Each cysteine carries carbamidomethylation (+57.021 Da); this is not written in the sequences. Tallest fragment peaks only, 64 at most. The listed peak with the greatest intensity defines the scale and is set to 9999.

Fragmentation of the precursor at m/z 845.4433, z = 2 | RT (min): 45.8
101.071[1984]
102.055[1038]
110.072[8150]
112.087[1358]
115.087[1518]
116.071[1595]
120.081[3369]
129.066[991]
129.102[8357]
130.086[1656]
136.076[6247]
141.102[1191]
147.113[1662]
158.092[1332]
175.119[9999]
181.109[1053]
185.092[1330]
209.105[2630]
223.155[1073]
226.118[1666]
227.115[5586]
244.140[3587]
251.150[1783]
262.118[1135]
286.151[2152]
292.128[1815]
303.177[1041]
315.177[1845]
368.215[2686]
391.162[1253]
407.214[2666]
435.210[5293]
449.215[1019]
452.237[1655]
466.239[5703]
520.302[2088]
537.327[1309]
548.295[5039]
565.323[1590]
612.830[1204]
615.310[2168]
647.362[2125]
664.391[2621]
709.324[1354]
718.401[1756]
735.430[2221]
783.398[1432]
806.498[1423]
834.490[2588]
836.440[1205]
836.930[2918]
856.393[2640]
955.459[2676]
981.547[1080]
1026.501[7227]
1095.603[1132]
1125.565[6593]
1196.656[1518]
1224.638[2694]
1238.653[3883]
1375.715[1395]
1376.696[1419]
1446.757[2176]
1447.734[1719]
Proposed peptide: SRAHLVAVFNEYQR
Posterior probability: 0.99
Next best: none found
Mass error: -1.6 ppm | Share of listed intensity explained: 81% | Bond coverage: 12 of 13 | Taxon: Homo sapiens
Peak annotations: {"101.071": "imm(Q)", "102.055": "imm(E)", "110.072": "imm(H)", "112.087": "imm(R-NH3)", "120.081": "imm(F)", "136.076": "imm(Y)", "158.092": "y(1)-NH3", "175.119": "y(1)", "181.109": "internal AH-CO", "209.105": "internal AH", "223.155": "internal HL-CO", "227.115": "b(2)-NH3", "244.140": "b(2)", "251.150": "internal HL", "262.118": "internal FN", "286.151": "y(2)-NH3", "292.128": "internal YQ", "303.177": "y(2)", "315.177": "b(3)", "368.215": "b(7)^2", "391.162": "internal FNE", "435.210": "b(4)-NH3", "449.215": "y(3)-NH3", "452.237": "b(4)", "466.239": "y(3)", "537.327": "a(5)", "548.295": "b(5)-NH3", "565.323": "b(5)", "612.830": "b(11)^2", "647.362": "b(6)-NH3", "664.391": "b(6)", "709.324": "y(5)", "718.401": "b(7)-NH3", "735.430": "b(7)", "806.498": "a(8)", "834.490": "b(8)", "836.440": "parent-H2O^2", "836.930": "parent-NH3^2", "856.393": "y(6)", "955.459": "y(7)", "981.547": "b(9)", "1026.501": "y(8)", "1095.603": "b(10)", "1125.565": "y(9)", "1196.656": "a(11)", "1224.638": "b(11)", "1238.653": "y(10)", "1375.715": "y(11)", "1446.757": "y(12)"}

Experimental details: Taxon: Homo sapiens. Experimental condition: material: primary fibroblasts; treatment: untreated control; extract: cytoplasmic fraction; method: LC-MS/MS data-dependent, Q Exactive, label-free. The proteins were cleaved with trypsin. The fragmentation method was HCD.